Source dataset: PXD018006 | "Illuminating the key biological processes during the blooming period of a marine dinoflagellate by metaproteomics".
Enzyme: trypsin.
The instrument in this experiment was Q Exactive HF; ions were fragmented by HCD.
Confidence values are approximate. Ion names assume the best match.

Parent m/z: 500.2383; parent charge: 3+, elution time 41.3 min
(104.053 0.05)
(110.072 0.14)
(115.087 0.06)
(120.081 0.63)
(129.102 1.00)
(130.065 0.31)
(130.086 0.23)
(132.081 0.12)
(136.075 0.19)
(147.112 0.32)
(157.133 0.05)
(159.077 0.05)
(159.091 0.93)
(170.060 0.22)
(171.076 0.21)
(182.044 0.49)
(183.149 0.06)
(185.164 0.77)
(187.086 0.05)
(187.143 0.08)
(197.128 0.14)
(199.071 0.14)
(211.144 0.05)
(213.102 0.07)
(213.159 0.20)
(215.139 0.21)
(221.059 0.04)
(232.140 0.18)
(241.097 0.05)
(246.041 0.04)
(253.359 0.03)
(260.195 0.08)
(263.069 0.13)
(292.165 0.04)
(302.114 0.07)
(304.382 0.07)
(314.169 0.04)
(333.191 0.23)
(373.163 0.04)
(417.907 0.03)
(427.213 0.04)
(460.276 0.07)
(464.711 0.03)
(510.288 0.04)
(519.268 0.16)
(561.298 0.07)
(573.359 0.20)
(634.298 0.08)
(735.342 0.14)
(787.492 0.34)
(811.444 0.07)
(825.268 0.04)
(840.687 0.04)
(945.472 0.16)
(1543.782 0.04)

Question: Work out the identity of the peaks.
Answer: y(1) +K 147.112, y(2) +W 333.191, y(3) +W 519.268, y(4) +D 634.298, y(5) +T 735.342, y(7) +PL 945.472, b(2) +DM[Oxidation] 263.069, y(1)-H2O 129.102, y(1)-NH3 130.086, b(2)-CH4SO 199.071, internal-PLTD 427.213, M immonium 104.053, Y immonium 136.075, W immonium 159.091

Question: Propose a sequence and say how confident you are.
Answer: DM[Oxidation]YKPLTDWWK
Estimated confidence: 0.99

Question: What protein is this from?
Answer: Histidine kinase/HSP90-like ATPase domain-containing protein (PCOR1329_LOCUS67706, A0ABN9WIJ9, Prorocentrum cordatum), residues 617 to 627 (other genes whose proteins hold it: 1).

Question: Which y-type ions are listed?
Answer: y1, y2, y3, y4, y5 and y7.

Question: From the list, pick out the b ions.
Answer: b2.